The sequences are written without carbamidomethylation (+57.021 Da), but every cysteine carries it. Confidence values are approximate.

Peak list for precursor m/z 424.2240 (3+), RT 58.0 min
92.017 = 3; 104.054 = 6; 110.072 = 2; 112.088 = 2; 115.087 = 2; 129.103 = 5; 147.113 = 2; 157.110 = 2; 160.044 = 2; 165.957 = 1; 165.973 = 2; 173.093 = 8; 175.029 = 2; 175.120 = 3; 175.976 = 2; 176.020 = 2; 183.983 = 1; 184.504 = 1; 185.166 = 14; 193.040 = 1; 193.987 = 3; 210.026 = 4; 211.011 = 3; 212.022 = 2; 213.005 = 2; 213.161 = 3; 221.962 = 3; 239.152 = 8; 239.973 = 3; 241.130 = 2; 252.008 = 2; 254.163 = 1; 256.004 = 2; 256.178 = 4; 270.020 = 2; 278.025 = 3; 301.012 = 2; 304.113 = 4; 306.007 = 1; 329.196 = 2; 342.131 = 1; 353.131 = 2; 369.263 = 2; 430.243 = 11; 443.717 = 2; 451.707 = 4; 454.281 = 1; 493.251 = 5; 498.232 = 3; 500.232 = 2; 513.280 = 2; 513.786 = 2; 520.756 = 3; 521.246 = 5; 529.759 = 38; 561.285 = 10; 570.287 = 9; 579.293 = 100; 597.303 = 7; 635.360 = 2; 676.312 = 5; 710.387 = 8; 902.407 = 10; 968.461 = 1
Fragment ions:
173.093  y2 +PG
329.196  y3 +R
430.243  y4 +T
561.285  y5 +M
676.312  y6 +D
902.407  y8 +PE
451.707  y8(2+)
529.759  y9(2+) +R
579.293  y10(2+) +V
213.161  b2 +IV
369.263  b3 +R
710.387  b6 +PED
520.756  y9-H2O(2+)
521.246  y9-NH3(2+)
570.287  y10-H2O(2+)
185.166  a2
254.163  int(RP)
256.178  int(VR)
342.131  int(PED)
498.232  int(RPED)
104.054  imm M
112.088  imm R-NH3
Peptide call: IVRPEDMTRPG, 99%
Theoretical neutral mass: 1269.6500 Da; Intensity explained: 70%; Backbone bonds with an ion: 8 of 10; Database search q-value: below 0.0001; Order not shown by the fragments: P4-E5, P10-G11

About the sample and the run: Digest: trypsin. Recorded on Q Exactive.